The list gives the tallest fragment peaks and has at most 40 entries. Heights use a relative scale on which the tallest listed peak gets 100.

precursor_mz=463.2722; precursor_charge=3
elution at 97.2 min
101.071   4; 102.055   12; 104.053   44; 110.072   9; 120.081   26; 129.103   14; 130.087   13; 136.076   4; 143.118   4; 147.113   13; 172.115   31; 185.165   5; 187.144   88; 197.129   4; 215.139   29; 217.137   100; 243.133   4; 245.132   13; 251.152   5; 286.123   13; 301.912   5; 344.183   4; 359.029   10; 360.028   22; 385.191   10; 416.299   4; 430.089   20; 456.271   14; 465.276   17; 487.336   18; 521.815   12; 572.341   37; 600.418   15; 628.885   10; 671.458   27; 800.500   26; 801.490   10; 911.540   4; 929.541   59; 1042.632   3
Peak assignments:
y1 147.11
y3 416.30
y4 487.34
y5 600.42
y6 671.46
y7 800.50
y8 929.54
y8 2+ 465.28
y9 1042.63
y9 2+ 521.82
y10 2+ 572.34
y11 2+ 628.89
b2 245.13
y1-H2O 129.10
y1-NH3 130.09
y8-H2O 911.54
y8-H2O 2+ 456.27
a2 217.14
IT-CO internal 187.14
IT-H2O internal 197.13
IT internal 215.14
IE internal 243.13
TIE internal 344.18
imm E 102.06
imm M 104.05
Best candidate: MITIEEALARLK
How sure: high
Calculated mass: 1386.7905 Da; Mass error: +3.1 ppm; Intensity explained: 77%; Bonds covered: 10 of 11; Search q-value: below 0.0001; Protein's organism: Mus musculus; Residues whose order the peaks leave open: R10-L11

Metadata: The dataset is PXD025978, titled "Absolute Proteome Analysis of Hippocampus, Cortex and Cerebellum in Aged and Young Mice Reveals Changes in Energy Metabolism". Sample species: Mus musculus. The protease here was trypsin. Fragmentation by HCD; spectra measured on Q Exactive HF.